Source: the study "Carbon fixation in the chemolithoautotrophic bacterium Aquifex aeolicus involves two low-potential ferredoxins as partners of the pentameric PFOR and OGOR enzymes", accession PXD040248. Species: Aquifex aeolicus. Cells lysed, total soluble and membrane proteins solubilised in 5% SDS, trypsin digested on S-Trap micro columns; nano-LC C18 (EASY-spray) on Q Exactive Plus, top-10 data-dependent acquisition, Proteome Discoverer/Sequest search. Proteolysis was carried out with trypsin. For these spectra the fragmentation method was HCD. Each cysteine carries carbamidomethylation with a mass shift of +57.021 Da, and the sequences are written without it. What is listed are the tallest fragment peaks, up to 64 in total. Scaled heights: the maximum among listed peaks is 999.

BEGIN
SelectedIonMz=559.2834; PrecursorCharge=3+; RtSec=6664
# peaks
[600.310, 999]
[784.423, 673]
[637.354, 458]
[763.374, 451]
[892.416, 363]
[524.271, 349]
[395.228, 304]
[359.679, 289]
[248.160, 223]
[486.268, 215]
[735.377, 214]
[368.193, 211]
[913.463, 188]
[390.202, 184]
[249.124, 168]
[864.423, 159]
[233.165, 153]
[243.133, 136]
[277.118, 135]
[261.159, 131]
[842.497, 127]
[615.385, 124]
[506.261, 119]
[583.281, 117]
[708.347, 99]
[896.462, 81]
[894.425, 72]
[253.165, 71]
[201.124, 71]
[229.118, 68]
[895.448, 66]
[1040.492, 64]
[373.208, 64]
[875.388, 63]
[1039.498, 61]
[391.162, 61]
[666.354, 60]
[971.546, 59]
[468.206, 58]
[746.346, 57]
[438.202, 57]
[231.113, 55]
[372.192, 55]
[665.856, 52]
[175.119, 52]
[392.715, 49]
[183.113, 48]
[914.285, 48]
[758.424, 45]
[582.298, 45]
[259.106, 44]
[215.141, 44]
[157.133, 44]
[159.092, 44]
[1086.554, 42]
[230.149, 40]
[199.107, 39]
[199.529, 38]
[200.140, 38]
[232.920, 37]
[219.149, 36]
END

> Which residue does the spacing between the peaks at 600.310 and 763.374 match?
The observed gap, 163.064, agrees with the residue mass of tyrosine (Y), 163.063.

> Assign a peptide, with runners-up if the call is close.
#1 IRTDNYEFLEFTK (confident)

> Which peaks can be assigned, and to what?
600.310 b5; 784.423 y6; 637.354 y5; 763.374 b6; 892.416 b7; 524.271 y4; 395.228 y3; 248.160 y2; 486.268 b4; 735.377 a6; 913.463 y7; 390.202 internal EFL; 249.124 internal FT; 864.423 a7; 233.165 internal FL-CO; 243.133 internal LE; 277.118 internal EF; 261.159 internal FL; 506.261 y4-H2O; 583.281 b5-NH3; 253.165 b2-NH3; 895.448 y7-H2O; 875.388 b7-NH3; 746.346 b6-NH3; 438.202 b7-NH3²⁺; 231.113 internal FT-H2O; 372.192 internal EFL-H2O; 392.715 y6²⁺; 582.298 b5-H2O; 259.106 internal EF-H2O; 215.141 internal LE-CO; 230.149 y2-H2O